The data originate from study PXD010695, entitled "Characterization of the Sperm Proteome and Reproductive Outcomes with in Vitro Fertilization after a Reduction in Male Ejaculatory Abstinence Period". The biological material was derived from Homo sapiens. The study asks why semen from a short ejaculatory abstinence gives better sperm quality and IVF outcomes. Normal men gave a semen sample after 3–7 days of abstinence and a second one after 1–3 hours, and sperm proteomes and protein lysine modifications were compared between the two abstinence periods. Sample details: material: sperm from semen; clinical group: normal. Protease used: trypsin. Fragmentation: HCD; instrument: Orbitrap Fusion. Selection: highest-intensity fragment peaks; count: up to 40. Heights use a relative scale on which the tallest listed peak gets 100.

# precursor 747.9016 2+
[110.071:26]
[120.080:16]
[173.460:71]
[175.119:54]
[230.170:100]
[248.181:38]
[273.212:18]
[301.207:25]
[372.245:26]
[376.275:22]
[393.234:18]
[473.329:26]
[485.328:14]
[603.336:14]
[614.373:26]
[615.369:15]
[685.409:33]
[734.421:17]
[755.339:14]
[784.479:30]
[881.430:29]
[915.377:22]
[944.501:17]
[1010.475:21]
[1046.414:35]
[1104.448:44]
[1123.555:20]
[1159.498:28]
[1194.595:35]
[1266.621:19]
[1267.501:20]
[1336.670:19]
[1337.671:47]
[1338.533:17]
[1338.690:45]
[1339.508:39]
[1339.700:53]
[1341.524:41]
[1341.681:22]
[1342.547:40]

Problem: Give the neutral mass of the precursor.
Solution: 1493.789 Da, where the mass equals 2 times (m/z − 1.00728).

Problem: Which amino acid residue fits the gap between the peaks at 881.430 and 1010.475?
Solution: The spacing comes out at 129.045. That corresponds to glutamate (E), residue mass 129.043.

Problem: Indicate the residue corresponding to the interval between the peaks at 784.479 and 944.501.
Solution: gap=160.022; residue=cysteine (C) with carbamidomethylation; residue mass=160.031

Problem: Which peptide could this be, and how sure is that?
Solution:
#1 (tmt)-AALEAVC(cam)FQTR, 99%

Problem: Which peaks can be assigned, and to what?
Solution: 230.170 whole tag | 175.119 y1 | 1194.595 y10 | 685.409 b5 | 784.479 b6 | 881.430 y7 | 614.373 b4 | 372.245 b2 | 301.207 b1 | 1010.475 y8 | 1123.555 y9 | 273.212 a1 | 944.501 b7 | 120.080 imm. F | 485.328 b3

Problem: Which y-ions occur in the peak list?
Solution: y1, y7, y8, y9 and y10.

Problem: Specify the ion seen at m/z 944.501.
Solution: Assignment for m/z 944.501: b7, i.e. the first 7 residues (AALEAVC), charge 1+.

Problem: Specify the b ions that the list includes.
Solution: b1, b2, b3, b4, b5, b6 and b7.

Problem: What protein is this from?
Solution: Glycerol kinase 2 (GK2, Q14410), residues 395 to 405; it is shared, with other genes numbering 2.